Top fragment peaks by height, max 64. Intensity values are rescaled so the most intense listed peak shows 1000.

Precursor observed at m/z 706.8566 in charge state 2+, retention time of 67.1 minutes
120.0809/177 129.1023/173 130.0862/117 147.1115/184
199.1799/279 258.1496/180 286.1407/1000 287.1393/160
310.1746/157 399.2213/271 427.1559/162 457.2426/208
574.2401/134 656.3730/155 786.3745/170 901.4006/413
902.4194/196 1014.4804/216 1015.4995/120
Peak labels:
b3	286.1407
y8	901.4006
b4	399.2213
y9	1014.4804
y3	457.2426
y1	147.1115
imm F	120.0809
y1-H2O	129.1023
y7	786.3745
y2	310.1746
y1-NH3	130.0862
Match: GDILIDGGNTFYK
Assignment confidence: 0.99
Modified residues: none; Chemical formula: C64H97N15O21; Mass error: +0.2 ppm; Backbone bonds with an ion: 7 of 12; From protein: 6-phosphogluconate dehydrogenase, decarboxylating (gnd, A0A0H2ZLA5); Observed mass: 1411.699 Da; Stretches of unproven order: G1-I3, G7-T10

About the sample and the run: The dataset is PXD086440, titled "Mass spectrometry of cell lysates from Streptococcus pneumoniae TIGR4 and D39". Organisms in this study: Streptococcus pneumoniae TIGR4 and Streptococcus pneumoniae D39. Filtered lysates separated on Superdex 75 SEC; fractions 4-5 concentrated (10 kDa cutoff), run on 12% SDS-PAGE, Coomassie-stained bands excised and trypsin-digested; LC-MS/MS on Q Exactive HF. The sample: strain: TIGR4; genotype: wild type; material: cell lysate; extract: size-exclusion fractions 4-5, >10 kDa, SDS-PAGE band. Peptides were generated by digestion with trypsin. The peptides were measured on Q Exactive HF.